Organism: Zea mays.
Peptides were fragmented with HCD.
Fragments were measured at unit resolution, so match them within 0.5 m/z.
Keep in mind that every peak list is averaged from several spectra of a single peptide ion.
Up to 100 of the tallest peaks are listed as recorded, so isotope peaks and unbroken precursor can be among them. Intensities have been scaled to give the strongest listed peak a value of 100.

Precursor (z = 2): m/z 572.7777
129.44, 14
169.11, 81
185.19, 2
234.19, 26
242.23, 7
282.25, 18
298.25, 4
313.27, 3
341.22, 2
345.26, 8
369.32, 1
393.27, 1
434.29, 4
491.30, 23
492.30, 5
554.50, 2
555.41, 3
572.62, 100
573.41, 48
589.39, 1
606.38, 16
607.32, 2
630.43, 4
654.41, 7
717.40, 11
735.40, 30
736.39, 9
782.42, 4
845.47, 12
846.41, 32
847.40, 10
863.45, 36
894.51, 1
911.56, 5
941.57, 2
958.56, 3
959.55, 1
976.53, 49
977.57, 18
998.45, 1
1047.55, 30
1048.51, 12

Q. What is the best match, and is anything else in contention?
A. PAIQEDGAESK
Reliability: 0.99

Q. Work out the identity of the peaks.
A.
ion	m/z
b2	169.11
y2	234.19
b3	282.25
y3-H2O	345.26
b4-NH3	393.27
y4	434.29
y5	491.30
y5 13C	492.30
y6-NH3	589.39
y6	606.38
y6 13C	607.32
b6	654.41
y7-H2O	717.40
y7	735.40
y7 13C	736.39
b8	782.42
y8-H2O	845.47
y8-NH3	846.41
y8-NH3 13C	847.40
y8	863.45
b9-NH3	894.51
b9	911.56
y9-H2O	958.56
y9	976.53
y9 13C	977.57
b10	998.45
y10	1047.55
y10 13C	1048.51

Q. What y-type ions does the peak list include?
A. y2, y4, y5, y6, y7, y8, y9 and y10.

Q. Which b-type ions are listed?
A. b2, b3, b6, b8, b9 and b10.

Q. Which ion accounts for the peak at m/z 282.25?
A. m/z 282.25: b3, the first 3 residues (PAI), charge 1+.